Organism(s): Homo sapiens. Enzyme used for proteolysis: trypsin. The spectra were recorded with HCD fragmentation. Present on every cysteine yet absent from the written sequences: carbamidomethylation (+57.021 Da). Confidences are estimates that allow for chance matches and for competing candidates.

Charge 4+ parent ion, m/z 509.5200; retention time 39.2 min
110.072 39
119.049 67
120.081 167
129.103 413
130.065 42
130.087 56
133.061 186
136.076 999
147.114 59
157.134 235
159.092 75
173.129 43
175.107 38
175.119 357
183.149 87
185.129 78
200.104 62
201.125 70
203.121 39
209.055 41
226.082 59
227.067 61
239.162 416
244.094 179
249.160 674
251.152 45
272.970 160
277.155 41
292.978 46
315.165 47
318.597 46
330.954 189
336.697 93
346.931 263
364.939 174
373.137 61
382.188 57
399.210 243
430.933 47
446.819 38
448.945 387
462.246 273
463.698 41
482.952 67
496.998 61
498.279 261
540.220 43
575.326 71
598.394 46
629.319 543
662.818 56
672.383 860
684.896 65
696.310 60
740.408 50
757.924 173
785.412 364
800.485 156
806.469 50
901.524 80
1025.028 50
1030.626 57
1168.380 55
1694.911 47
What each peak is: 136.076 [imm Y], 159.092 [imm W], 175.119 [y1], 249.160 [a2], 277.155 [b2], 336.697 [y5^2+], 373.137 [internal-DQE], 462.246 [y3], 575.326 [y4], 672.383 [y5], 684.896 [y11-NH3^2+], 757.924 [y12^2+], 800.485 [y6], 901.524 [y7]
Candidate: YIDQEELNKTKPIWTR picked at isotope +1
Confidence: 65%
Could also be: YIDQ[+0.9840]EELNKTKPIWTR (confidence 20%)